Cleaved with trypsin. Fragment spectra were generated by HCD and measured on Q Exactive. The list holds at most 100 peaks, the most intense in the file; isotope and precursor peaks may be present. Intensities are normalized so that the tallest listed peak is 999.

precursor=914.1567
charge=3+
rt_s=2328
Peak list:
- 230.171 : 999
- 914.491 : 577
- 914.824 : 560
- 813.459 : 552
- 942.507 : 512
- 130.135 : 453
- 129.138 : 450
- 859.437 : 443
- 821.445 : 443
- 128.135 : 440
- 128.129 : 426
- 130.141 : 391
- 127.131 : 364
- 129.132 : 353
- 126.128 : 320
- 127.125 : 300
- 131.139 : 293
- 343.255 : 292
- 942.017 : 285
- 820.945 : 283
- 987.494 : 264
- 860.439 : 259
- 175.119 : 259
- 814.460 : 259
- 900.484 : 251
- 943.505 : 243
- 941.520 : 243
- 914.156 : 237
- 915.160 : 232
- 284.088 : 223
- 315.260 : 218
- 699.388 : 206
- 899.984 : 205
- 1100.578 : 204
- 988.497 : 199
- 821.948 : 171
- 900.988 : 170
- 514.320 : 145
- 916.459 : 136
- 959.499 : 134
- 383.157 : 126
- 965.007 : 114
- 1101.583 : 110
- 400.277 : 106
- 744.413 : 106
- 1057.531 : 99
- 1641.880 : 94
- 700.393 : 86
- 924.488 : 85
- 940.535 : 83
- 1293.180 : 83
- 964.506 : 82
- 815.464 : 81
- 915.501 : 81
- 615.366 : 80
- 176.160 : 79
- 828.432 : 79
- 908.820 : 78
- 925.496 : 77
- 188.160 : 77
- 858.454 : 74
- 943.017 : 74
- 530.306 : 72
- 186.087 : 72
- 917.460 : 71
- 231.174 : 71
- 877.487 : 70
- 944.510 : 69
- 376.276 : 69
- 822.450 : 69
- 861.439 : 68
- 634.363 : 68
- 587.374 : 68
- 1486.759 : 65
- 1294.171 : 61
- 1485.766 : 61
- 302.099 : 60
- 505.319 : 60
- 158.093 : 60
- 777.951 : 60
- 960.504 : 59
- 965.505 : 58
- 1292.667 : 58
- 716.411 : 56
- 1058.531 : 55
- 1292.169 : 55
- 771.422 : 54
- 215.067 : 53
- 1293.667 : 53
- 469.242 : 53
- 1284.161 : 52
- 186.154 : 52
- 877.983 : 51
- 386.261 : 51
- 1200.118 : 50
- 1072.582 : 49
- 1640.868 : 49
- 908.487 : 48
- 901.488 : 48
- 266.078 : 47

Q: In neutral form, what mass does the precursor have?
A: 2739.448 Da, which is the difference m/z − 1.00728 multiplied by 3.

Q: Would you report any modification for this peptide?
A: Yep: a TMT 6/10/11-plex tag on the N-terminus and a TMT 6/10/11-plex tag on K11.

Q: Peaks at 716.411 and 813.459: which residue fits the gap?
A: The gap is 97.048, which matches proline (P), residue mass 97.053.

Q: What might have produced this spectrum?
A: (+229.16)-IGNTEDGALPK(+229.16)EDEPSVGQVAR
Match probability: 99%

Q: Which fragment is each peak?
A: 126.128: tag reporter, 127.125: tag reporter, 127.131: tag reporter, 128.129: tag reporter, 128.135: tag reporter, 129.132: tag reporter, 129.138: tag reporter, 130.135: tag reporter, 130.141: tag reporter, 131.139: tag reporter, 158.093: y1-NH3, 175.119: y1, 186.087: int(GQ), 230.171: whole tag, 231.174: whole tag M+1, 284.088: int(EDG-H2O), 302.099: int(EDG), 315.260: a1, 343.255: b1, 400.277: b2, 469.242: int(PSVGQ), 514.320: b3, 530.306: y5, 587.374: a4, 615.366: b4, 699.388: int(PK(+229.16)ED), 700.393: int(PK(+229.16)ED) M+1, 716.411: y7, 744.413: b5, 777.951: b11++, 813.459: y8, 814.460: y8 M+1, 815.464: y8 M+2, 820.945: y13++, 821.445: y13++ M+1, 821.948: y13++ M+2, 822.450: y13++ M+3, 828.432: int(PK(+229.16)EDE), 859.437: b6, 860.439: b6 M+1, 861.439: b6 M+2, 877.487: y14++, 877.983: y14++ M+1, 899.984: b13++, 900.484: b13++ M+1, 900.988: b13++ M+2, 901.488: b13++ M+3, 908.487: p-NH3+++, 908.820: p-NH3+++ M+1, 914.156: p+++, 914.491: p+++ M+1, 914.824: p+++ M+2, 915.160: p+++ M+3, 916.459: b7, 917.460: b7 M+1, 924.488: y9-H2O, 925.496: y9-H2O M+1, 941.520: y16++, 942.017: y16++ M+1, 942.507: y9, 943.505: y9 M+1, 944.510: y9 M+2, 959.499: a8, 960.504: a8 M+1, 964.506: b14++, 965.007: b14++ M+1, 965.505: b14++ M+2, 987.494: b8, 988.497: b8 M+1, 1057.531: y10, 1058.531: y10 M+1, 1072.582: a9, 1100.578: b9, 1101.583: b9 M+1

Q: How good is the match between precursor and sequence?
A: The calculated value is m/z 914.1554, and the resulting error is +1.4 ppm.

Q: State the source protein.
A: (E3-independent) E2 ubiquitin-conjugating enzyme UBE2O (Ube2o, Q6ZPJ3), residues 657 to 678.

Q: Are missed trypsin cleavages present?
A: Uncut after K11; total 1.

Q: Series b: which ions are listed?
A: b1, b2, b3, b4, b5, b6, b7, b8, b9, b11, b13 and b14.